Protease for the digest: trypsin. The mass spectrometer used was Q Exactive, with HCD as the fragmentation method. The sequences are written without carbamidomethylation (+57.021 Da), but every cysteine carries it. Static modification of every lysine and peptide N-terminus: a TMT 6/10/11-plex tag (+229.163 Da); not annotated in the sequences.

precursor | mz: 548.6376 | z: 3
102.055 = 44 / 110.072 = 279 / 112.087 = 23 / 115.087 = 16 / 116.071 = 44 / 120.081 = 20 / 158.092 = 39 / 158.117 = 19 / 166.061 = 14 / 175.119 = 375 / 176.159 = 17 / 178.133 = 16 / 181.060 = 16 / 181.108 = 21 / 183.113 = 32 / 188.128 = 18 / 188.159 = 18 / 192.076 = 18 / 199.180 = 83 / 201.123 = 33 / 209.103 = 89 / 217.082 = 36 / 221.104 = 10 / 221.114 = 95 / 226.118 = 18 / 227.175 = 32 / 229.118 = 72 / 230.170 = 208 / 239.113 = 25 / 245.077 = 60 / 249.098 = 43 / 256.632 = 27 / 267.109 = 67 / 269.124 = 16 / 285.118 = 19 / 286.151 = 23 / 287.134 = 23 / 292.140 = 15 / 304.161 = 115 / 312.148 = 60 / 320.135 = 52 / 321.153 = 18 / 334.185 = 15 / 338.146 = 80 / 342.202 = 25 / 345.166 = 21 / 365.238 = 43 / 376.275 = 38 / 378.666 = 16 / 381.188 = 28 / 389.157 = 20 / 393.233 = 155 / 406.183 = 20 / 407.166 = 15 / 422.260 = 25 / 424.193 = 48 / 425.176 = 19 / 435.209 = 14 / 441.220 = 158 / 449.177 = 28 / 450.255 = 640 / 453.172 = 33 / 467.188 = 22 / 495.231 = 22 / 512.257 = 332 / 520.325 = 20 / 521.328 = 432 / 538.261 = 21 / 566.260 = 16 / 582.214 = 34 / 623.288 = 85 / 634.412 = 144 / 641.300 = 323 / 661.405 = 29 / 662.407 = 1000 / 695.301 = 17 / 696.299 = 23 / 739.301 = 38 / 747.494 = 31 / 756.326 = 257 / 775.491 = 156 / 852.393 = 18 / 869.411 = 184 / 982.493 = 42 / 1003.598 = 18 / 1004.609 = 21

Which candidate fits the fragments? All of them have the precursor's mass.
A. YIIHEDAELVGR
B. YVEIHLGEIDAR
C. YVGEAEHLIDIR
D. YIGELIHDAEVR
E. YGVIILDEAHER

E, namely YGVIILDEAHER. Totals of matched b and y ions: 2 for A, 2 for B, 2 for C, 2 for D and 18 for E.

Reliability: near certain
Matched peaks:
mz,ion
662.407,b4
450.255,b2
521.328,a3
175.119,y1
512.257,y4
641.300,y5
110.072,H immonium
756.326,y6
230.170,tag ion
869.411,y7
441.220,y3
775.491,b5
393.233,b1
634.412,a4
304.161,y2
221.114,y3²⁺
209.103,int. AH
623.288,y5-H2O
199.180,int. II-CO
338.146,int. EAH
229.118,int. LD
267.109,int. HE
312.148,y5-H2O²⁺
245.077,int. DE
320.135,int. EAH-H2O
424.193,y3-NH3
102.055,E immonium
365.238,a1
249.098,int. HE-H2O
982.493,y8
158.092,y1-NH3
739.301,y6-NH3
217.082,int. DE-CO
201.123,int. LD-CO
453.172,int. DEAH
227.175,int. II
747.494,a5
256.632,y4²⁺
342.202,int. ILD
239.113,int. HE-CO
422.260,a2
287.134,y2-NH3
286.151,y2-H2O
112.087,R-NH3 immonium
467.188,int. EAHE
495.231,y4-NH3
181.108,int. AH-CO
1004.609,b7 isotope
1003.598,b7
321.153,y5²⁺
378.666,y6²⁺
435.209,y7²⁺